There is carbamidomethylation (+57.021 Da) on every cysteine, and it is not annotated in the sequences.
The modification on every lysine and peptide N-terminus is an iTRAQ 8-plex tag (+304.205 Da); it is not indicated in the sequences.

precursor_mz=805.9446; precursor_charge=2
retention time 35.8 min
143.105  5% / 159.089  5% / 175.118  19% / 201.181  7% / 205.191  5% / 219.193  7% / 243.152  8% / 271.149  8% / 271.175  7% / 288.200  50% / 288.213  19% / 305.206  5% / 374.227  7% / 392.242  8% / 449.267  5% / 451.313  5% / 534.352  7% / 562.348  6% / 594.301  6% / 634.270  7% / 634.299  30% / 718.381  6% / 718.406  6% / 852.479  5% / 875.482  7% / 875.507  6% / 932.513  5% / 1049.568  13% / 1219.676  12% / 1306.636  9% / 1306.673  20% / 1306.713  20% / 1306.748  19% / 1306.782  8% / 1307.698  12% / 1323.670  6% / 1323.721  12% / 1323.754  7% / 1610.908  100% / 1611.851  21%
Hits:
  SGLSSPVYIDLR (confidence 99%)
Share of listed intensity explained: 48% | Bonds covered: 6 of 11 | Protein match: Uridine 5'-monophosphate synthase (UMPS, A0ABI7ZLM1) | Protein positions: 30-41 | Protein's organism: Felis catus | Residues whose order the peaks leave open: P6-D10
Peaks accounted for:
- y1 +R, 175.118
- y2 +L, 288.200
- y7, 875.507
- y9 +SS, 1049.568
- y11 +GL, 1219.676
- b1 +S, 392.242
- b2 +G, 449.267
- b3 +L, 562.348
- b10, 1323.721
- y2-NH3, 271.175
- b5-H2O, 718.406
- a3, 534.352
- prec, 1610.908

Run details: Source species: Felis catus. Protein cleavage by trypsin. Source instrument: TripleTOF 5600.